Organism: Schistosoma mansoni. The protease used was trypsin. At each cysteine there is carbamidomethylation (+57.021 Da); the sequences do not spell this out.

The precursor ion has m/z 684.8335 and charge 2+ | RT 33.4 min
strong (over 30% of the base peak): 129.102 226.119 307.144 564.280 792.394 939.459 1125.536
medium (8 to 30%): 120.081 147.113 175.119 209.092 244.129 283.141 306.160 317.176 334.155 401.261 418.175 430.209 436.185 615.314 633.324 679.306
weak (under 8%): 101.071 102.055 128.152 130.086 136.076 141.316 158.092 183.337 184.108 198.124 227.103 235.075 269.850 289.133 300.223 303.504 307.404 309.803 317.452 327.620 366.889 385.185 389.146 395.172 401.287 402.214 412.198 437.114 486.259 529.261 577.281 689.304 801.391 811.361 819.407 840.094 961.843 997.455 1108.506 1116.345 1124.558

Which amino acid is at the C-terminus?
K (lysine).

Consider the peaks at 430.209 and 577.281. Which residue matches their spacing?
The two peaks differ by 147.072; this matches phenylalanine (F), residue mass 147.068.

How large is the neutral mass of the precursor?
The calculation (m/z − 1.00728) × 2 returns 1367.652 Da.

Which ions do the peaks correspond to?
y1-H2O 129.102, y7 939.459, y8 1125.536, b2-H2O 226.119, y6 792.394, y4 564.280, y2 307.144, y5 679.306, b3 430.209, b2 244.129, y3-H2O 418.175, y3 436.185, internal-WF 334.155, y1 147.113, internal-WF-CO 306.160, immonium F 120.081, b2-NH3 227.103, b4 577.281, y8-NH3 1108.506, y1-NH3 130.086, y2-H2O 289.133, a3 402.214, b3-H2O 412.198, internal-IDKE 486.259, immonium E 102.055

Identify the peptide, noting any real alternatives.
DKWFIDKECK 0.99

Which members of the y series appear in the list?
y1, y2, y3, y4, y5, y6, y7 and y8.